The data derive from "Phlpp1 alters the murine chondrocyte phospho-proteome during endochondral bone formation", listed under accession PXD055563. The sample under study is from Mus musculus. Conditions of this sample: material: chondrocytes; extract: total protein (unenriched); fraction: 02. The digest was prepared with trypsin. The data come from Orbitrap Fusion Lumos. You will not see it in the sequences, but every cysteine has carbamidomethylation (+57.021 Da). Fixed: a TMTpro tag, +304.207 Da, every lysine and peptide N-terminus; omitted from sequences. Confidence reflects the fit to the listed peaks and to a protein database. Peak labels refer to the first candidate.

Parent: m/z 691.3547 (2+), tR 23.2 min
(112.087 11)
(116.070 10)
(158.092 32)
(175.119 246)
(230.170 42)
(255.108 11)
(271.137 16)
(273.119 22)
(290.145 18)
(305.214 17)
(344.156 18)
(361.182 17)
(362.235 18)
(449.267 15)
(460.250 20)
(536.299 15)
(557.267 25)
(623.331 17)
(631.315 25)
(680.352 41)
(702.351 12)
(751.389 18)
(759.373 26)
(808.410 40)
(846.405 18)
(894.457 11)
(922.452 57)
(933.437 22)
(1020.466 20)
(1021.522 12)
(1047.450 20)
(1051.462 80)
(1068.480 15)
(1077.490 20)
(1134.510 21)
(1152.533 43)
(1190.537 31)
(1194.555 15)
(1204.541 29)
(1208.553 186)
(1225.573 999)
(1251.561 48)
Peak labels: {"y1 +R": 175.119, "y2 +D": 290.145, "y3 +A": 361.182, "y4 +V": 460.250, "y6 +GN": 631.315, "y7 +A": 702.351, "y8 +G": 759.373, "y9 +S": 846.405, "y10 +S": 933.437, "y11 +S": 1020.466, "b1 +G": 362.235, "b2 +S": 449.267, "b3 +S": 536.299, "b4 +S": 623.331, "b5 +G": 680.352, "b6 +A": 751.389, "b7 +G": 808.410, "b8 +N": 922.452, "b9 +V": 1021.522, "y1-17": 158.092, "y2-17": 273.119, "y3-17": 344.156, "y5-17": 557.267, "a8": 894.457, "imm R-17": 112.087, "tag ion": 305.214}
Plausible peptides: {"GSSSGAGNVADR": "confident, 99%"}
Molecular formula: C48[13C]7H93N17[15N]2O22
Precursor mass error: +2.2 ppm
Bond coverage: 11 of 11
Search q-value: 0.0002
Species: Mus musculus
Neutral mass: 1380.695 Da
Order not shown by the fragments: none